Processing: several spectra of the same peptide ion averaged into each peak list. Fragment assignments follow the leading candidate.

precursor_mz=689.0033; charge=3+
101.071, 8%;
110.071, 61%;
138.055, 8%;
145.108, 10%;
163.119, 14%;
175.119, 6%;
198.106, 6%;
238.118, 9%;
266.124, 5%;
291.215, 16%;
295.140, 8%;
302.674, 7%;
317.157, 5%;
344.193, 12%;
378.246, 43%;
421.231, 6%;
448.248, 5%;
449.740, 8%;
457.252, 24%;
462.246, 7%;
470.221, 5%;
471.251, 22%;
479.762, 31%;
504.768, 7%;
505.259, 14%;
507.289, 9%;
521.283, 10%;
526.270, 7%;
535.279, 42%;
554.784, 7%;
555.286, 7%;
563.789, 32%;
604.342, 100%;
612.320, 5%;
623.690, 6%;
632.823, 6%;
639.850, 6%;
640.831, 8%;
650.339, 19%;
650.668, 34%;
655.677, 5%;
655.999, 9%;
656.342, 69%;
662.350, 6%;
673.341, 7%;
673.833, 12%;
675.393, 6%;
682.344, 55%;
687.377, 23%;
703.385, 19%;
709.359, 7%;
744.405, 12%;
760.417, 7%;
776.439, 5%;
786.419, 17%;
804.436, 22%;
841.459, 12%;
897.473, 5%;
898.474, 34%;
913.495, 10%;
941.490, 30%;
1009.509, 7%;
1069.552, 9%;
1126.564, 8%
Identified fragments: [(101.071, "immonium Q"), (110.071, "immonium H"), (145.108, "intact tag"), (266.124, "internal HQ"), (291.215, "y1"), (302.674, "y4++"), (344.193, "y5-H3PO4++"), (378.246, "y2"), (421.231, "y7-H3PO4++"), (449.740, "y8-H3PO4++"), (462.246, "b7-H2O++"), (470.221, "y7++"), (471.251, "b7++"), (507.289, "y3"), (526.270, "b8-H2O++"), (535.279, "b8++"), (554.784, "b9-H2O++"), (555.286, "b9-H2O++ isotope"), (563.789, "b9++"), (604.342, "y4"), (612.320, "b10++"), (632.823, "y11-H3PO4++"), (640.831, "b11++"), (656.342, "p-H3PO4+++"), (675.393, "a5"), (682.344, "b12-H3PO4++"), (687.377, "y5-H3PO4"), (703.385, "b5"), (744.405, "y6-H3PO4"), (776.439, "a6"), (786.419, "b6-H2O"), (804.436, "b6"), (841.459, "y7-H3PO4"), (898.474, "y8-H3PO4"), (913.495, "a7"), (941.490, "b7"), (1069.552, "b8"), (1126.564, "b9")]
Top candidate: [iTRAQ4plex]-RVSSETHQGPGT[Phospho]PESK[iTRAQ4plex]
Match confidence: 0.99
Molecular formula: C77[13C]6H138N25[15N]2O32P
Cleavages seen: 11 of 15
Organism: Mus musculus

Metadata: Taxon: Mus musculus. The spectra were recorded with HCD fragmentation.